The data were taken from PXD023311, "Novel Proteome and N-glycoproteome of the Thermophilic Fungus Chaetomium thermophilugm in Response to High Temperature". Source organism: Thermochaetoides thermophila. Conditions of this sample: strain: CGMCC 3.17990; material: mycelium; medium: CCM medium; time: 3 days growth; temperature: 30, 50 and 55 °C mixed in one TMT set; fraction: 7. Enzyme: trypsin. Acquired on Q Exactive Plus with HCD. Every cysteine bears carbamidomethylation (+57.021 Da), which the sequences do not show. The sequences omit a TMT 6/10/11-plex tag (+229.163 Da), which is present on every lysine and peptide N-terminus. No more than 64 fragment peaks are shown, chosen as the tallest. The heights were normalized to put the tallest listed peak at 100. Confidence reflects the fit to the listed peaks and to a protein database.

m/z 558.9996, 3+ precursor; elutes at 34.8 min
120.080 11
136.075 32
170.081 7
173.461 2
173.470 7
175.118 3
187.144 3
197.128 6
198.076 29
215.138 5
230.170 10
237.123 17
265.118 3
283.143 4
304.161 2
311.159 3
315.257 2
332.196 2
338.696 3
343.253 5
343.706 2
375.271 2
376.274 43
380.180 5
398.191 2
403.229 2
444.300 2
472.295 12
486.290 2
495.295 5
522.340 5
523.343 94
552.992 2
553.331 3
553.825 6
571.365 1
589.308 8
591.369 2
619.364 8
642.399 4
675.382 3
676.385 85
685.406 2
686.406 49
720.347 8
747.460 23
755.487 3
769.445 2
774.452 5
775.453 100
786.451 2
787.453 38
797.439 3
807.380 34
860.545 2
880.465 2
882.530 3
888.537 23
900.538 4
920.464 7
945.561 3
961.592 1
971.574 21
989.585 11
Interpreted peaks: 376.27 -> y_1 | 523.34 -> y_2 | 686.41 -> y_3 | 343.71 -> y_3^2 | 787.45 -> y_4 | 900.54 -> y_5 | 343.25 -> b_1 | 472.30 -> b_2 | 619.36 -> b_3 | 676.39 -> b_4 | 775.45 -> b_5 | 888.54 -> b_6 | 989.59 -> b_7 | 769.45 -> y_4-H2O | 882.53 -> y_5-H2O | 971.57 -> b_7-H2O | 315.26 -> a_1 | 444.30 -> a_2 | 591.37 -> a_3 | 747.46 -> a_5 | 860.55 -> a_6 | 961.59 -> a_7 | 552.99 -> precursor-H2O^3 | 187.14 -> int. LT-CO | 197.13 -> int. LT-H2O | 215.14 -> int. LT | 237.12 -> int. TY-CO | 265.12 -> int. TY | 120.08 -> Imm-F | 136.08 -> Imm-Y | 230.17 -> tag ion | 553.33 -> precursor-H2O^3 M+1
Sequences that fit:
* IEFGVLTYFK	99%
PTMs: only the fixed ones
Formula: C77[13C]8H129N13[15N]2O19
Theoretical neutral mass: 1673.9798 Da
Error: -1.7 ppm
Bonds covered: 9 of 9
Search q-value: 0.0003
Protein's organism: Chaetomium thermophilum
Neutral mass: 1673.977 Da
Order not shown by the fragments: none